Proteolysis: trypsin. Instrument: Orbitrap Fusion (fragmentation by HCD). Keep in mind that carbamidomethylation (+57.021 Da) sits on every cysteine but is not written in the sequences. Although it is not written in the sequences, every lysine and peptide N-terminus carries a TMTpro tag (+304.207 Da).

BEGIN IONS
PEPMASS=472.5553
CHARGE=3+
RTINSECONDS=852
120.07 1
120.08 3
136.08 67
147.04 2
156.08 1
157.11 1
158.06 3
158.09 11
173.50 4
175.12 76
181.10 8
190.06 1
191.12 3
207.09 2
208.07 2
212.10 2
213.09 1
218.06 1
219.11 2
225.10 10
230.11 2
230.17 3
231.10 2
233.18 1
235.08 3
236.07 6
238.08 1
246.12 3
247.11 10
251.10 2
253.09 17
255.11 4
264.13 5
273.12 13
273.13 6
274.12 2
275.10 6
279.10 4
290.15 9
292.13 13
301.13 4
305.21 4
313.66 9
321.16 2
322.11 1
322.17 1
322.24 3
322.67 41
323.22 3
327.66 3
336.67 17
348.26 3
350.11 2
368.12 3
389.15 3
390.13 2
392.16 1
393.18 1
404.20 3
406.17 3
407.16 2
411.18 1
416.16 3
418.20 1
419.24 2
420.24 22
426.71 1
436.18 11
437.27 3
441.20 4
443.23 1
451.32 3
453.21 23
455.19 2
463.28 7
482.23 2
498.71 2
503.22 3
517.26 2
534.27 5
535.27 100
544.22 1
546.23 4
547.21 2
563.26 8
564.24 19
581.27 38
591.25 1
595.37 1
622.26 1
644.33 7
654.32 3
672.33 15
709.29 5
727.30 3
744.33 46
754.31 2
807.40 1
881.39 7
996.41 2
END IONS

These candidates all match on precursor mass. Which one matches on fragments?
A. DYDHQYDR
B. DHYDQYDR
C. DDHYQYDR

C, that is, DDHYQYDR. The b and y ions that match come to 9 for A, 9 for B and 15 for C.

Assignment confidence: secure, 99%
Peak identities:
imm Y 136.08
y1-H2O 157.11
y1-NH3 158.09
y1 175.12
internal DH-CO 225.10
internal YD-CO 251.10
internal DH 253.09
internal YQ-CO 264.13
y2-NH3 273.12
internal HY-CO 273.13
internal YD 279.10
y2 290.15
internal YQ 292.13
internal HY 301.13
tag ion 305.21
b3-H2O++ 327.66
b3++ 336.67
internal QYD 407.16
internal DHY 416.16
b4++ 418.20
b1 420.24
y3-NH3 436.18
y6++ 441.20
y3 453.21
internal YQY 455.19
b5++ 482.23
y7++ 498.71
b2-H2O 517.26
b2 535.27
internal DHYQ 544.22
y4-H2O 563.26
y4-NH3 564.24
y4 581.27
a3 644.33
b3-H2O 654.32
b3 672.33
y5-NH3 727.30
y5 744.33
y6 881.39
y7 996.41